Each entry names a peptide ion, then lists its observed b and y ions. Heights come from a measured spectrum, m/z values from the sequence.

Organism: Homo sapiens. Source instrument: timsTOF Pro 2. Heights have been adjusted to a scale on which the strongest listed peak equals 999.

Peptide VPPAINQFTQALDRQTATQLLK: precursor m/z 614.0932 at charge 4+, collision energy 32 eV
387.740 <532> "y7++"
478.302 <459> "b5"
592.345 <363> "b6"
673.424 <432> "y6"
743.423 <999> "y13++"
774.472 <164> "y7"
776.418 <402> "b14++"
793.947 <874> "y14++"
867.472 <558> "b8"
867.481 <346> "y15++"
902.531 <385> "y8"

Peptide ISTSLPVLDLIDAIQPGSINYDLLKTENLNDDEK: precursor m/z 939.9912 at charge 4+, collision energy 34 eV
389.203 <654> "b4"
502.287 <154> "b5"
811.492 <549> "b8"
847.379 <210> "y7"
912.437 <524> "y15++"
926.519 <364> "b9"
968.979 <401> "y16++"
1012.495 <882> "y17++"
1039.603 <290> "b10"
1089.532 <999> "y19++"
1153.561 <463> "y20++"
1210.103 <388> "y21++"
1267.714 <796> "b12"
1303.135 <684> "y23++"
1338.751 <370> "b13"
1340.744 <364> "b25++"
1579.894 <370> "b15"

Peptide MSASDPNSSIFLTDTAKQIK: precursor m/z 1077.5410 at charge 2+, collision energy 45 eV
492.176 <529> "b5"
516.350 <504> "y4"
688.435 <672> "y6"
790.304 <378> "b8"
904.510 <361> "y8"
990.420 <999> "b10"
1017.594 <890> "y9"

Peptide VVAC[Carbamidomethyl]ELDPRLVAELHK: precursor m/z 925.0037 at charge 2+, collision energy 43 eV
430.212 <999> "b4"
559.254 <469> "b5"
597.336 <469> "y5"
787.365 <197> "b7"
1062.642 <628> "y9"
1252.672 <553> "b11"
1452.752 <840> "b13"

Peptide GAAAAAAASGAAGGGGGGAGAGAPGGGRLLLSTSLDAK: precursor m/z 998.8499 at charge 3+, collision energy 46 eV
342.177 <999> "b5"
413.214 <357> "b6"
484.251 <636> "b7"
555.289 <921> "b8"
637.377 <731> "y12++"
642.321 <921> "b9"
699.342 <318> "b10"
721.373 <675> "y7"
770.379 <759> "b11"
806.954 <647> "y17++"
841.416 <664> "b12"
870.984 <703> "y19++"
898.438 <246> "b13"
955.459 <530> "b14"
963.524 <419> "y22++"
1020.545 <793> "y24++"
1049.056 <368> "y25++"
1069.502 <340> "b16"
1077.567 <541> "y26++"
1081.047 <374> "b30++"
1113.085 <413> "y27++"
1148.604 <441> "y28++"
1177.115 <167> "y29++"
1220.631 <201> "y30++"
1256.149 <547> "y31++"
1291.668 <530> "y32++"
1327.186 <508> "y33++"
1362.705 <536> "y34++"

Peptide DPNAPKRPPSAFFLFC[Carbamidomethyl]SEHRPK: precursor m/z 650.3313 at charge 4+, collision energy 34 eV
327.130 <290> "b3"
398.167 <355> "b4"
400.267 <520> "y3"
537.326 <520> "y4"
566.299 <644> "b11++"
587.295 <899> "y9++"
639.833 <650> "b12++"
666.368 <491> "y5"
713.367 <639> "b13++"
753.400 <999> "y6"
769.909 <514> "b14++"
861.925 <904> "y14++"
910.451 <290> "y15++"
913.431 <213> "y7"
966.975 <739> "b17++"
1060.499 <497> "y8"
1101.075 <526> "y18++"
1136.594 <367> "y19++"

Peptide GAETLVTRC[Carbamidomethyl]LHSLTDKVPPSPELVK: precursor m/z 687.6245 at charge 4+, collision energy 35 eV
359.265 <409> "y3"
385.226 <675> "y7++"
433.753 <999> "y8++"
472.240 <278> "b5"
585.361 <160> "y5"
663.335 <472> "b12++"
719.877 <312> "b13++"
769.445 <316> "y7"
827.914 <105> "b15++"
866.498 <177> "y8"
891.962 <480> "b16++"
941.496 <409> "b17++"
960.517 <105> "y17++"
965.567 <202> "y9"
990.023 <578> "b18++"
1038.549 <240> "b19++"
1101.572 <379> "b10"
1130.591 <185> "b21++"
1325.663 <101> "b12"

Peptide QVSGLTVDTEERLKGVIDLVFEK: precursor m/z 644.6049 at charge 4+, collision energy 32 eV
423.224 <495> "y3"
635.376 <919> "y5"
750.403 <416> "y6"
773.454 <928> "y13++"
837.975 <389> "y14++"
888.499 <999> "y15++"
946.012 <858> "y16++"
995.546 <946> "y17++"
1019.577 <610> "y9"
1046.070 <725> "y18++"
1147.672 <628> "y10"

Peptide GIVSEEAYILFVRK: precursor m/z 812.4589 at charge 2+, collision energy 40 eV
270.181 <570> "b3"
549.351 <154> "y4"
662.435 <999> "y5"
686.336 <435> "b7"
775.519 <442> "y6"
849.399 <692> "b8"
938.582 <218> "y7"
1009.619 <340> "y8"
1075.567 <346> "b10"
1138.662 <288> "y9"
1267.704 <448> "y10"

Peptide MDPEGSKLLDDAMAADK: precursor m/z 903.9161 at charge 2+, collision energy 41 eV
404.214 <808> "y4"
473.170 <953> "b4"
535.254 <823> "y5"
606.292 <587> "y6"
617.224 <793> "b6"
721.319 <427> "y7"
745.319 <465> "b7"
836.345 <473> "y8"
858.403 <999> "b8"
949.430 <564> "y9"
971.487 <450> "b9"
1062.514 <259> "y10"
1086.514 <420> "b10"
1334.662 <412> "y13"

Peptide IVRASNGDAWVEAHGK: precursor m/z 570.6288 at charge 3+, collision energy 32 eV
204.134 <40> "y2"
320.674 <80> "y6++"
321.190 <37> "b6++"
341.193 <124> "y3"
349.701 <58> "b7++"
369.261 <48> "b3"
407.214 <107> "b8++"
412.230 <211> "y4"
413.714 <68> "y7++"
440.298 <15> "b4"
442.733 <76> "b9++"
449.233 <96> "y8++"
506.746 <59> "y9++"
527.330 <34> "b5"
535.257 <29> "y10++"
535.773 <107> "b10++"
541.273 <334> "y5"
585.307 <29> "b11++"
640.341 <999> "y6"
641.373 <15> "b6"
685.347 <22> "b13++"
698.394 <97> "b7"
749.363 <21> "y14++"
753.876 <25> "b14++"
782.387 <48> "b15++"
798.898 <47> "y15++"
813.421 <524> "b8"
826.421 <367> "y7"
884.458 <424> "b9"
897.458 <120> "y8"
1012.485 <14> "y9"
1069.506 <19> "y10"
1070.538 <126> "b10"
1169.606 <33> "b11"
1183.549 <12> "y11"
1298.649 <32> "b12"
1369.686 <54> "b13"

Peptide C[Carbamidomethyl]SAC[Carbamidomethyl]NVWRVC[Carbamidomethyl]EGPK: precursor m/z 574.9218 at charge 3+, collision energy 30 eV
248.070 <307> "b2"
301.187 <285> "y3"
319.107 <213> "b3"
345.168 <305> "y6++"
423.219 <266> "y7++"
479.138 <152> "b4"
516.258 <210> "y8++"
565.792 <339> "y9++"
567.253 <314> "b9++"
590.260 <237> "y5"
593.181 <194> "b5"
622.814 <489> "y10++"
689.329 <140> "y6"
692.249 <179> "b6"
702.829 <481> "y11++"
738.348 <999> "y12++"
740.300 <397> "b12++"
781.864 <815> "y13++"
788.826 <215> "b13++"
845.430 <261> "y7"
878.328 <94> "b7"
1031.509 <181> "y8"
1244.620 <85> "y10"

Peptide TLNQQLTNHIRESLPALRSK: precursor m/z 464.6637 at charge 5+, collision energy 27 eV
336.214 <999> "y6++"
503.330 <597> "y4"
574.367 <659> "y5"
578.844 <624> "y10++"
585.299 <90> "b5"
671.420 <631> "y6"
703.915 <839> "y12++"
760.936 <541> "y13++"
811.460 <749> "y14++"
1156.680 <472> "y10"

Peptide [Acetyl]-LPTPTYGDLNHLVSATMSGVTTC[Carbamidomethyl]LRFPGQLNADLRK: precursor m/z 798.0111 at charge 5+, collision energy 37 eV
358.706 <914> "y6++"
415.248 <894> "y7++"
416.298 <394> "y3"
531.325 <506> "y4"
602.362 <670> "y5"
707.899 <920> "y12++"
716.405 <821> "y6"
764.441 <565> "y13++"
829.489 <348> "y7"
844.457 <598> "y14++"
894.981 <756> "y15++"
945.504 <605> "y16++"
995.039 <782> "y17++"
999.485 <506> "b19++"
1067.065 <999> "y19++"
1111.622 <552> "y10"
1114.542 <697> "b10"
1132.586 <243> "y20++"